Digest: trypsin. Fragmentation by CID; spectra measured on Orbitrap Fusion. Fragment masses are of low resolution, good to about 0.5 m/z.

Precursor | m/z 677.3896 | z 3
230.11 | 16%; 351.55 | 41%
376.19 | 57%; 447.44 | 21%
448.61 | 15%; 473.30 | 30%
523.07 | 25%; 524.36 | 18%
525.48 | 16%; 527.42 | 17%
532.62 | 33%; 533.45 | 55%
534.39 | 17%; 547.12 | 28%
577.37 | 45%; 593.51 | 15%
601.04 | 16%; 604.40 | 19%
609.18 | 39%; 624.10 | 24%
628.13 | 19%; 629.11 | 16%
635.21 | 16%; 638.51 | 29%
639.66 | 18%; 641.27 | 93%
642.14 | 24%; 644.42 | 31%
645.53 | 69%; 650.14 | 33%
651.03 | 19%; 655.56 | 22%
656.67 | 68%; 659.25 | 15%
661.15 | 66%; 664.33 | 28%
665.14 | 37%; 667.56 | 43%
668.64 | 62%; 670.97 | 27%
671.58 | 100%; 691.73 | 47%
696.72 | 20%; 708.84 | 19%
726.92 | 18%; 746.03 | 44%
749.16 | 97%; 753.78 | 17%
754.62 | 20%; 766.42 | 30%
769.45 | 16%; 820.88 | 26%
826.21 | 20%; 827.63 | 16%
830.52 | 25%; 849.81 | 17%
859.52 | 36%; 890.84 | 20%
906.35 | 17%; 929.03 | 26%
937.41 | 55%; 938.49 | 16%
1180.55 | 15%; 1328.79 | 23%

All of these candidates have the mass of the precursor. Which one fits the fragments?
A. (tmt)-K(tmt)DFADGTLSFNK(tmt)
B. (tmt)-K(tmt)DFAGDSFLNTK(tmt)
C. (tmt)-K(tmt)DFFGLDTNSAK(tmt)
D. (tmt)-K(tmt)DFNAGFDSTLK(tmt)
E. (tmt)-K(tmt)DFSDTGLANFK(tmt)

C ((tmt)-K(tmt)DFFGLDTNSAK(tmt)). Matching the b and y ions to the spectrum gives 8 for A, 10 for B, 12 for C, 7 for D and 9 for E.

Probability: 99%
Peak identities: 671.58 = precursor-18(3+), 749.16 = b9(2+), 641.27 = b7(2+), 376.19 = y1, 691.73 = b8(2+), 665.14 = y10(2+), 1328.79 = y10, 447.44 = y2, 527.42 = b5(2+)